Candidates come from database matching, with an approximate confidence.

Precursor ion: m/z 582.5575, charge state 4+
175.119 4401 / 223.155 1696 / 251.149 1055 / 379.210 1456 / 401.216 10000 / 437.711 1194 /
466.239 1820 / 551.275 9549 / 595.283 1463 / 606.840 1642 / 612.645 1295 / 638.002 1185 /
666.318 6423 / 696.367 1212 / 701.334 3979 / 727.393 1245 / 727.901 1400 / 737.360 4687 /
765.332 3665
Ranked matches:
#1 LQHILVRHEQGAAHAAEGYAR (confidence 90%)
PTMs: none; Elemental formula: C101H159N35O29; Explained intensity: 47%; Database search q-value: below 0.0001; From protein: Acetolactate synthase (CCNA_02185, A0A0H3CA17); Protein positions: 59-79; Residues whose order the peaks leave open: L1-H3, L5-A13, G18-A20
Ion assignments:
y1 175.12
int HI-CO 223.16
int HI 251.15
b3 379.21
y8^2 437.71
y4 466.24
y5 595.28
y17^3 612.65
y6 666.32
b13^2 727.39
b13^2 M+1 727.90
y7 737.36

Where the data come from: The sample derives from Caulobacter vibrioides. Sample conditions: strain: NA1000 derivative; material: cells; extract: anti-FLAG co-immunoprecipitation after formaldehyde crosslinking. Protein cleavage by trypsin. Tandem mass spectra were obtained on Q Exactive Plus by means of HCD fragmentation.